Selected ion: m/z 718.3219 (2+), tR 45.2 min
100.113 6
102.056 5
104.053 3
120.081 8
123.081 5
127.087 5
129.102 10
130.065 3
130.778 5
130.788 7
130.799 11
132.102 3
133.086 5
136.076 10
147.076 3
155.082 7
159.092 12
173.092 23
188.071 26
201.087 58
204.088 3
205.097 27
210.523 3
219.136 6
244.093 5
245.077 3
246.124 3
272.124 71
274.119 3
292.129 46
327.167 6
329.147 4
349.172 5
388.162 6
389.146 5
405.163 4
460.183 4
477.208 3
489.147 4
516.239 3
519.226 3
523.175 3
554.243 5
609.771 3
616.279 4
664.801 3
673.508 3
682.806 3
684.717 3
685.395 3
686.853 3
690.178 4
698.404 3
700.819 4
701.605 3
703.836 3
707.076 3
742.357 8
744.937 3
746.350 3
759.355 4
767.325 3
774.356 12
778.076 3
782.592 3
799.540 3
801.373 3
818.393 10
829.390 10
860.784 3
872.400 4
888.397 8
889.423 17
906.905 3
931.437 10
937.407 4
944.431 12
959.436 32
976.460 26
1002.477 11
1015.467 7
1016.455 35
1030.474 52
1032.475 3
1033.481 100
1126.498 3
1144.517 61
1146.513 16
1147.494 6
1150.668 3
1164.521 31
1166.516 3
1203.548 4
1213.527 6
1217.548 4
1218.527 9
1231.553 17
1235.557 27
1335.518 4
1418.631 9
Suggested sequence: AEAMGSARGGAANSW
Est. probability: 0.99
Chemical formula: C58H90N20O21S
Calculated mass: 1434.6310 Da
Precursor error: -1.2 ppm
Share of listed intensity explained: 73%
Bond coverage: 13 of 14
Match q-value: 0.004
Species: Homo sapiens
Order not fixed by the main ion series: none
Marked peaks: 1033.481 y11; 272.124 b3; 1144.517 b13; 201.087 b2; 1030.474 b12; 292.129 y2; 1016.455 y11-NH3; 959.436 b11; 1164.521 y12; 1235.557 y13; 205.097 y1; 976.460 y10; 173.092 a2; 889.423 y9; 1231.553 b14; 1146.513 y12-H2O; 774.356 b8; 159.092 Imm-W; 1002.477 a12; 931.437 a11; 818.393 y8; 1218.527 y13-NH3; 888.397 b10; 1015.467 y11-H2O; 388.162 y3-H2O; 1147.494 y12-NH3; 1213.527 b14-H2O; 389.146 y3-NH3; 102.056 Imm-E; 1203.548 a14; 1217.548 y13-H2O; 872.400 y9-NH3; 616.279 b14^2+; 460.183 b5; 609.771 y13-NH3^2+; 1126.498 b13-H2O; 274.119 y2-H2O; 104.053 Imm-M; 682.806 y14^2+; 477.208 y4

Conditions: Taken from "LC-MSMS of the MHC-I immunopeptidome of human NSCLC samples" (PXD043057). Material from Homo sapiens was analysed. Sample conditions: material: lung tumor tissue; clinical group: non-small cell lung carcinoma; extract: MHC class I immunoprecipitation (W6/32), eluted peptides. No protease was used to prepare these peptides. The instrument in this experiment was orbitrap.